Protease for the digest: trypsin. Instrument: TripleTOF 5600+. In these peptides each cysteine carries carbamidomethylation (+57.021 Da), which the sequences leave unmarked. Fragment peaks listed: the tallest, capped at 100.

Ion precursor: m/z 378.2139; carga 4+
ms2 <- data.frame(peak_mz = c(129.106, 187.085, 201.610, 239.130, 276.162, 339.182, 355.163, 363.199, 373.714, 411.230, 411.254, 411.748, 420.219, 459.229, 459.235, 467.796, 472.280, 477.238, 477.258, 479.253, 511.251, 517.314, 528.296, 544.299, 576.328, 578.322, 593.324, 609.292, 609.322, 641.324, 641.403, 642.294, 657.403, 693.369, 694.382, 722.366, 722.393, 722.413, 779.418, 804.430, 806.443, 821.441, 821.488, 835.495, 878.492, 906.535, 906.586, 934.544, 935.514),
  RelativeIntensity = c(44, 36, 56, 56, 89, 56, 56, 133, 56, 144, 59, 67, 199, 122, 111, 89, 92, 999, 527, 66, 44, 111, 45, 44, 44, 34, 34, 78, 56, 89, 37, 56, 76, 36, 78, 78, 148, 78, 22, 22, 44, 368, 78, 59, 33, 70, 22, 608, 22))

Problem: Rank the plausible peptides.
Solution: KDVHEIVLVGGSTR (prob. 99%)

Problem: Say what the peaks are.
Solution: 201.610 (y4-H2O 2+), 276.162 (y2), 363.199 (y3), 373.714 (precursor-H2O 4+), 411.230 (b7 2+), 420.219 (y4), 459.229 (y5-H2O), 477.238 (y5), 517.314 (b9 2+), 609.292 (b5), 609.322 (b12-NH3 2+), 722.393 (b6), 804.430 (b7-NH3), 821.441 (b7), 906.535 (a8), 934.544 (b8)

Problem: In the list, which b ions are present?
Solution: b5, b6, b7, b8 and b9.

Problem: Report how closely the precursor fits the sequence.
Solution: Theory gives m/z 378.2150; the error is then -3.0 ppm.

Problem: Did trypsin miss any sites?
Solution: Total missed: 1 (after K1).

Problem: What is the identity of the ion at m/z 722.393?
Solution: What appears at m/z 722.393 is b6, namely the first 6 residues (KDVHEI), charge 1+.